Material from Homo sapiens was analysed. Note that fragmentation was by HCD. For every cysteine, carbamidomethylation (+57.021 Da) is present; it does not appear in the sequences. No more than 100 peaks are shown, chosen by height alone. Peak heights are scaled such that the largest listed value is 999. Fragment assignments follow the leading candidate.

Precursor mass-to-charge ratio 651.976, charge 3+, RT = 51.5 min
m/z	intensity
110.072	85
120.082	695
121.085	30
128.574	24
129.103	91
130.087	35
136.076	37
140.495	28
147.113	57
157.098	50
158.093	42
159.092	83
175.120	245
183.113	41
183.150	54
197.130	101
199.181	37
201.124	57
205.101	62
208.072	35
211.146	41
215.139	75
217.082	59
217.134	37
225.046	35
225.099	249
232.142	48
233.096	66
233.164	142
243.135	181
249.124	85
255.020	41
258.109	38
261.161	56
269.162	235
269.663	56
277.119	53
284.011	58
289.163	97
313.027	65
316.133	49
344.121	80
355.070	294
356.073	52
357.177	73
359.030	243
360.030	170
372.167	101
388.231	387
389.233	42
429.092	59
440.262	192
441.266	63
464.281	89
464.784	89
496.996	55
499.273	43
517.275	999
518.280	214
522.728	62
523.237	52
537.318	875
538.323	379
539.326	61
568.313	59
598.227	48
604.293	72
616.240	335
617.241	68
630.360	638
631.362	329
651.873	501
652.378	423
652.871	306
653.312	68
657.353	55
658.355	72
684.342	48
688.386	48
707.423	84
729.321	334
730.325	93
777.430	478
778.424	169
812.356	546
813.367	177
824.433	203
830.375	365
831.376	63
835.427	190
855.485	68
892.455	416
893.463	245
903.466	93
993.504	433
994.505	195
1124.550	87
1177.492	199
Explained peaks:
y1: 175.120
y2: 289.163
y3: 388.231
y4: 517.275
y5: 630.360
y6: 777.430
y7: 892.455
y8: 993.504
y9: 1124.550
b2: 225.099
b3: 372.167
b5: 616.240
b6: 729.321
b7: 830.375
b10: 1177.492
y1-NH3: 158.093
y10-H2O++: 604.293
b5-H2O: 598.227
b7-H2O: 812.356
b9-H2O++: 522.728
IT-H2O internal: 197.130
TM-CO internal: 205.101
IT internal: 215.139
TD internal: 217.082
TM internal: 233.096
FL-CO internal: 233.164
LE internal: 243.135
FE-CO internal: 249.124
FL internal: 261.161
FE internal: 277.119
imm. H: 110.072
imm. F: 120.082
imm. F isotope: 121.085
y3 isotope: 389.233
y4 isotope: 518.280
b5 isotope: 617.241
y5 isotope: 631.362
b6 isotope: 730.325
b7-H2O isotope: 813.367
b7 isotope: 831.376
y7 isotope: 893.463
y8 isotope: 994.505
Putative peptide: SHFEDITMTDFLEVNR (confidence 0.99)
Modified residues: none; Molecular formula: C85H128N22O29S; Explained intensity: 58%; Bond coverage: 13 of 15; Species: Homo sapiens; Neutral mass: 1952.906 Da; Residues the ladder does not order: S1-H2, E4-D5